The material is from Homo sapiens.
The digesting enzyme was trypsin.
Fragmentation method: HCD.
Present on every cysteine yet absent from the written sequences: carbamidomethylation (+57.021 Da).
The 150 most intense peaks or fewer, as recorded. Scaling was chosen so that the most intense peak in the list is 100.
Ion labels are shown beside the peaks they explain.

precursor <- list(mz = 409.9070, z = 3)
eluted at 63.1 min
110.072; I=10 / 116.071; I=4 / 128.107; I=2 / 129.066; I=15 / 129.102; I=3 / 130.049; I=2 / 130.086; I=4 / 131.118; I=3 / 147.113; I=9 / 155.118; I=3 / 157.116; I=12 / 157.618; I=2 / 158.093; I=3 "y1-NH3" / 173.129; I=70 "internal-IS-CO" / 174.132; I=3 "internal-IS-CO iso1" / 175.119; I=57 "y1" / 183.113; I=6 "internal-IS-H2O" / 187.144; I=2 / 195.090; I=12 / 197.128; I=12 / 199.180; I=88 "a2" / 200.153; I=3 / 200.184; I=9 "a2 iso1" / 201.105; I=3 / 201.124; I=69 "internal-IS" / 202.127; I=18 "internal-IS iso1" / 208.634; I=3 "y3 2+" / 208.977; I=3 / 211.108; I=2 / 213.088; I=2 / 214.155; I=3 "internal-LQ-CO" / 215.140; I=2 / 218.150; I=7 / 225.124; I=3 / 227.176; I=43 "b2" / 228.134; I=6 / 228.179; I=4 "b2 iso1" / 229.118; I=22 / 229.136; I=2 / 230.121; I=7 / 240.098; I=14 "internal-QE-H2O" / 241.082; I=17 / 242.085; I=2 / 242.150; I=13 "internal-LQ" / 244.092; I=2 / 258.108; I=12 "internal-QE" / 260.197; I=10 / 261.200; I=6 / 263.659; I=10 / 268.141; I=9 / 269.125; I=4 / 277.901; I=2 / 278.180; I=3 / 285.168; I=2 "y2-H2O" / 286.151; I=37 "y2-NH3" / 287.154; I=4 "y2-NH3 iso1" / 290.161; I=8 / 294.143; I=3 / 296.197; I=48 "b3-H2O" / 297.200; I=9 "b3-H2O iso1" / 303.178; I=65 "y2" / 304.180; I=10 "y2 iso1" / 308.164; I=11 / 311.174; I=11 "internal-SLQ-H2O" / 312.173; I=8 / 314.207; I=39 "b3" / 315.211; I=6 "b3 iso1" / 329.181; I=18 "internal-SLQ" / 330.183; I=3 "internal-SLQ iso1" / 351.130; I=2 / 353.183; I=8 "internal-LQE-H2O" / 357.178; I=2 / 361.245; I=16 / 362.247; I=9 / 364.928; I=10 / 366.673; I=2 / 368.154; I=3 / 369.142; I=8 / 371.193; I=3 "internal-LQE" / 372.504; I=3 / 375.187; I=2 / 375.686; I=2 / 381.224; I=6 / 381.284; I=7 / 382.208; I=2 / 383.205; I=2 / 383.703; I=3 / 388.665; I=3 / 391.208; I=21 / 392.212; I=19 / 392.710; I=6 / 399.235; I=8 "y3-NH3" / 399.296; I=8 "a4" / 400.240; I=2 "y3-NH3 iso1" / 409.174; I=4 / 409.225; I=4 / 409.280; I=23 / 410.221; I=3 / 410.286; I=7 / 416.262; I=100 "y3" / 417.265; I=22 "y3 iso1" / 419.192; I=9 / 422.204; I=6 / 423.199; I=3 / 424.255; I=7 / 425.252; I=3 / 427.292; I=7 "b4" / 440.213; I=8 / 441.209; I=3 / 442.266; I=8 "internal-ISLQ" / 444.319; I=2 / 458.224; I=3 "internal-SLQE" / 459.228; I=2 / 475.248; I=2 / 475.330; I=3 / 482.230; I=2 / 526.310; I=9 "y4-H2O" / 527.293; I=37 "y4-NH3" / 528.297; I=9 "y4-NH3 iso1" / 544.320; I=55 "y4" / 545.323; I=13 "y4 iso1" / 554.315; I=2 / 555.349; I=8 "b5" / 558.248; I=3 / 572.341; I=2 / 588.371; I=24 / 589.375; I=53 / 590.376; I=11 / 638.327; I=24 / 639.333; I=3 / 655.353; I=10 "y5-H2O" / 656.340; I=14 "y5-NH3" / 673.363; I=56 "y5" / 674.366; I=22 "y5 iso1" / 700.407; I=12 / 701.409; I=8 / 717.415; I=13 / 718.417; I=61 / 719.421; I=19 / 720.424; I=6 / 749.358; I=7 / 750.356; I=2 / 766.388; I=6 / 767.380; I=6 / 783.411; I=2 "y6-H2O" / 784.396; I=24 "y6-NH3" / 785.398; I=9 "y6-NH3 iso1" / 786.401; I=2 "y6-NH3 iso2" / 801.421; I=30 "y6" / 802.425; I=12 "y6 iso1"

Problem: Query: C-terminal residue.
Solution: Arginine (R).

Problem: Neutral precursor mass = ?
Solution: Result 1226.699 Da; calc: (m/z − 1.00728) × 3.

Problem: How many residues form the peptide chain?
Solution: Residues: 10.

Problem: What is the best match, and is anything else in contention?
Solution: LISLQEQLQR
ID confidence: firm

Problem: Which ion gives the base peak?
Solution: At m/z 416.262 the ion is y3, which denotes the last 3 residues (LQR), charge 1+.

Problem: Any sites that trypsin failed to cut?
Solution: It has none.